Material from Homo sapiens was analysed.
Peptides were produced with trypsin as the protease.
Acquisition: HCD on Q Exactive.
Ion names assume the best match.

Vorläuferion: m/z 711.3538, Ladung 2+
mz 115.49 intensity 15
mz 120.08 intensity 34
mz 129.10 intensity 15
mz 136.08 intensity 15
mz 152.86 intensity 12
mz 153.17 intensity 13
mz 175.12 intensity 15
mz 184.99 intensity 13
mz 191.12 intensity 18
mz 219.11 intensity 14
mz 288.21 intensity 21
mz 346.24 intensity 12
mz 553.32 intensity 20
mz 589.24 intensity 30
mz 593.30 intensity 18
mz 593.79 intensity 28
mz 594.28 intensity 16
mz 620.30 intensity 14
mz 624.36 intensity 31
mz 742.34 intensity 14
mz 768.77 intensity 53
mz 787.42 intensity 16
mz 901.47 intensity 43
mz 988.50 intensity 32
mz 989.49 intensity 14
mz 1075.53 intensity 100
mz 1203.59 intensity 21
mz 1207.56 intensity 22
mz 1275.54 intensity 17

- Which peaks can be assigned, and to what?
  y9 (1075.53), y7 (901.47), immonium F (120.08), y8 (988.50), y5 (624.36), y10-NH3++ (593.79), y2 (288.21), y10 (1203.59), y4 (553.32), y10-H2O++ (593.30), a2 (191.12), y6 (787.42), y1 (175.12), immonium Y (136.08), b2 (219.11)

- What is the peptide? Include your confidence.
  FAQSSNYAQHLR
Certainty: confident

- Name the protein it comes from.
  Zinc finger protein 771 (ZNF771, Q7L3S4), residues 156 to 167.

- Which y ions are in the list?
  y1, y2, y4, y5, y6, y7, y8, y9 and y10.